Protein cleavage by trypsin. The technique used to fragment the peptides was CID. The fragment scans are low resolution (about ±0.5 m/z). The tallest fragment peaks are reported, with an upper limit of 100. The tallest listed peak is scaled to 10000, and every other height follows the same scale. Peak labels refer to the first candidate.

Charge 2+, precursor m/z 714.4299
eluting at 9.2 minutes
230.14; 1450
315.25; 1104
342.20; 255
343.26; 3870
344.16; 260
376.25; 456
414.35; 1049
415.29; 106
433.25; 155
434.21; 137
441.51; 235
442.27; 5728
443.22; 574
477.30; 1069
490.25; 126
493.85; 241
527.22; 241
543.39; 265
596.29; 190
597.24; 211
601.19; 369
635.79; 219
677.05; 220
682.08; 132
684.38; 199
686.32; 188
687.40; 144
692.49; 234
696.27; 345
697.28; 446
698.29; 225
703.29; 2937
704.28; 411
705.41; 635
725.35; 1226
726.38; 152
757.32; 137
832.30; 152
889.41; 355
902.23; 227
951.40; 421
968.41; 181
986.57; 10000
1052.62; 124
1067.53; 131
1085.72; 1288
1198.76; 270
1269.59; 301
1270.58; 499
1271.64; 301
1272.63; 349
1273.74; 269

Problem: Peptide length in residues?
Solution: Residues: 9.

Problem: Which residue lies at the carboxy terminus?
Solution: K = lysine.

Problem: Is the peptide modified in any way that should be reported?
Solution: Yes, it has a TMT 6/10/11-plex tag on the N-terminus and a TMT 6/10/11-plex tag on K9.

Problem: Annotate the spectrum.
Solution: 376.25 is y1, 477.30 is y2, 703.29 is y4, 889.41 is y6, 986.57 is y7, 493.85 is y7++, 1085.72 is y8, 543.39 is y8++, 343.26 is b1, 442.27 is b2, 725.35 is b5, 951.40 is b7, 1052.62 is b8, 1067.53 is y8-H2O, 315.25 is a1, 414.35 is a2, 705.41 is precursor-H2O++, 443.22 is b2 13C, 704.28 is y4 13C, 726.38 is b5 13C

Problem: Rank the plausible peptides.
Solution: (+229.16)-LVPGEPETK(+229.16) - 0.99

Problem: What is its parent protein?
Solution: Sushi domain-containing protein 5 (SUSD5, O60279), residues 329 to 337.